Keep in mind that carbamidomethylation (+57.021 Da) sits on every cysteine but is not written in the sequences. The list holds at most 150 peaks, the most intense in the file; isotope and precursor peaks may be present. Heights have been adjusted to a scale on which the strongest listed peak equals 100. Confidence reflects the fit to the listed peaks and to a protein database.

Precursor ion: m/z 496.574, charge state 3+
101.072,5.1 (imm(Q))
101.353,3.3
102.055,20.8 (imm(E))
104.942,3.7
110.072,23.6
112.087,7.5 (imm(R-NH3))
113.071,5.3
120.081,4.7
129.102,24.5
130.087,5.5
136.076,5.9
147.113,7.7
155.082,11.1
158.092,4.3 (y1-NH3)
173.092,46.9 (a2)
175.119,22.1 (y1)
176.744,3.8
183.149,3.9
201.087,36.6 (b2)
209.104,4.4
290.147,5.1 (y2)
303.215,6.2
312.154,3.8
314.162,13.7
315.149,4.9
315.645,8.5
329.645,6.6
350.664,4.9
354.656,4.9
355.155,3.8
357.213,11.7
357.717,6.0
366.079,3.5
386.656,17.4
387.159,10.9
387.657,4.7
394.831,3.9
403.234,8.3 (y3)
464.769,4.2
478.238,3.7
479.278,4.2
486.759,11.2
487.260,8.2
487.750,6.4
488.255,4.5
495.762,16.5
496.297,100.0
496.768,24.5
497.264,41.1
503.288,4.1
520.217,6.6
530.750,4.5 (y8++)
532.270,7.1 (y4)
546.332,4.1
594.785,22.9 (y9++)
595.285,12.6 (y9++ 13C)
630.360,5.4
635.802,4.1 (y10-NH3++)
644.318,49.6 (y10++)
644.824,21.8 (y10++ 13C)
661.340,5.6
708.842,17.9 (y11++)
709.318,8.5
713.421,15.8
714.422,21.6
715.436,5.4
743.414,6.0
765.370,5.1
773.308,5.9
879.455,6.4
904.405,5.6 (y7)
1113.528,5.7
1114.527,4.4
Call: AEVQRDQEELDR (prob. 99%)
Molecular formula: C59H98N20O25
Explained intensity: 35%

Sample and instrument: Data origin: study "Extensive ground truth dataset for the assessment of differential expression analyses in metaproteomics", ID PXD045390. The protease here was trypsin. Recorded with HCD fragmentation (instrument: Orbitrap Exploris 480).